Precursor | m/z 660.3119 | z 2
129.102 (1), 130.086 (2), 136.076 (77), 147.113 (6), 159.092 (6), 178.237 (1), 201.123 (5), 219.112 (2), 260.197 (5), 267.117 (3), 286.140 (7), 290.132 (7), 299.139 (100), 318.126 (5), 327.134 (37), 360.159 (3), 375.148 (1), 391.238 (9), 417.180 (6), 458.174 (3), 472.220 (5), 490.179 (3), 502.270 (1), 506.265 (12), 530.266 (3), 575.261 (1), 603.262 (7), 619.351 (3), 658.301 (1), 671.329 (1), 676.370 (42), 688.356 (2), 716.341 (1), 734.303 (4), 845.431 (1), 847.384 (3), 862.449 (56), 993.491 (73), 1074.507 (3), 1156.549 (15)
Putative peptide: YYMWGIDMLK
Probability correct: 99%
Competing matches: none close
Modified residues: none | Molecular formula: C63H90N12O15S2 | Precursor error: +0.2 ppm | Matched intensity: 92% | Cleavages seen: 9 of 9 | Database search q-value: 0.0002 | Protein: Uncharacterized protein LOC113496472 (LOC113496472, A0A7E5VT48) | Species: Trichoplusia ni | Precursor neutral mass: 1318.609 Da | Residues the ladder does not order: none
Assigned peaks:
129.102 1 y1-H2O+
130.086 2 y1-NH3+
136.076 77 Imm-Y
147.113 6 y1+
159.092 6 Imm-W
178.237 1 ?
201.123 5 ?
219.112 2 ?
260.197 5 y2+
267.117 3 ?
286.140 7 int. GID
290.132 7 int. MW-CO
299.139 100 a2+
318.126 5 int. MW
327.134 37 b2+
360.159 3 int. IDM
375.148 1 int. MWG
391.238 9 y3+
417.180 6 int. GIDM
458.174 3 b3+
472.220 5 int. WGID
490.179 3 ?
502.270 1 ?
506.265 12 y4+
530.266 3 ?
575.261 1 ?
603.262 7 ?
619.351 3 y5+
658.301 1 ?
671.329 1 ?
676.370 42 y6+
688.356 2 ?
716.341 1 ?
734.303 4 ?
845.431 1 y7-NH3+
847.384 3 ?
862.449 56 y7+
993.491 73 y8+
1074.507 3 ?
1156.549 15 y9+

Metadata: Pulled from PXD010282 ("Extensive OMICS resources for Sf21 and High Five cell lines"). The study covers Spodoptera frugiperda and Trichoplusia ni. Sample conditions: strain: High Five; material: cells; extract: tryptic peptides, high pH reversed-phase prefractionated; method: MaxQuant Andromeda peak list, HCD FTMS. The digestion used trypsin. Note that fragments of known charge are reported as if singly charged.